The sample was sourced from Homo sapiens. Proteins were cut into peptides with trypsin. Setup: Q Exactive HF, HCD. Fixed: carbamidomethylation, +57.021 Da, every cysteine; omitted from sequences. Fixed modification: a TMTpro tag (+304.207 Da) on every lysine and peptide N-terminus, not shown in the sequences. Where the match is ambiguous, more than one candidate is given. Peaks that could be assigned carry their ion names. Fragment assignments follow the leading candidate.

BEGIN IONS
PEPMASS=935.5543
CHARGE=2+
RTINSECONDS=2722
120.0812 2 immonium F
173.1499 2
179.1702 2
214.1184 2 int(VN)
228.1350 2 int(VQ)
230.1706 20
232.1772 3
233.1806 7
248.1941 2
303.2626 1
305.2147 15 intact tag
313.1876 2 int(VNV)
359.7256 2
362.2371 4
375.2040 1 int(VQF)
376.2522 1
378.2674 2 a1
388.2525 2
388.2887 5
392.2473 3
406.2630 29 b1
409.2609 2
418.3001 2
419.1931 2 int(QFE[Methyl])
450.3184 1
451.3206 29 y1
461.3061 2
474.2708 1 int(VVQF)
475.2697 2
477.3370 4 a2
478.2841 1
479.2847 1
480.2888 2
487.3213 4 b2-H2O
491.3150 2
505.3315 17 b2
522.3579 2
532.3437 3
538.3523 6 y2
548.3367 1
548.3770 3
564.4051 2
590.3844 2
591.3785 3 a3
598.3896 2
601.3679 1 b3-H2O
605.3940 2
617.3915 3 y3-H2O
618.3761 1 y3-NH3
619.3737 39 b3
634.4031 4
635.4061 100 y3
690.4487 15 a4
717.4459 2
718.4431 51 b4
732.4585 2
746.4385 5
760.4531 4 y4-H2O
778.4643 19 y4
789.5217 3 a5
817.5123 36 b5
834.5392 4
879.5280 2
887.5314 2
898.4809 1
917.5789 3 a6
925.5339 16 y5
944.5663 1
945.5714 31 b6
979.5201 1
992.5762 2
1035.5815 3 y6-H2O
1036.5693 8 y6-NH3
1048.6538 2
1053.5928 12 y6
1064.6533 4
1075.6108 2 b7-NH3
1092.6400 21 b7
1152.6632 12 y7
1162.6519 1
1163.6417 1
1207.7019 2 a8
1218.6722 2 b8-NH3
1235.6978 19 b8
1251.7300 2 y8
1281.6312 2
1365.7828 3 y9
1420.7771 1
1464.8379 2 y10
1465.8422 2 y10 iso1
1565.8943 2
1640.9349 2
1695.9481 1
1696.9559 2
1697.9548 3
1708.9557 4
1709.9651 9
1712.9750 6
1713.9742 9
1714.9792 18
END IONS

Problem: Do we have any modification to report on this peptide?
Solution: Modified: yes (methylation on E8).

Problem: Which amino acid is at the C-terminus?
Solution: K, that is, lysine.

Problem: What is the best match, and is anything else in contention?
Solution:
1. TVNVVQFE[Methyl]PSK, probability 90%

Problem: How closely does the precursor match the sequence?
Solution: From the calculated m/z, 935.5501, an error of +4.5 ppm follows.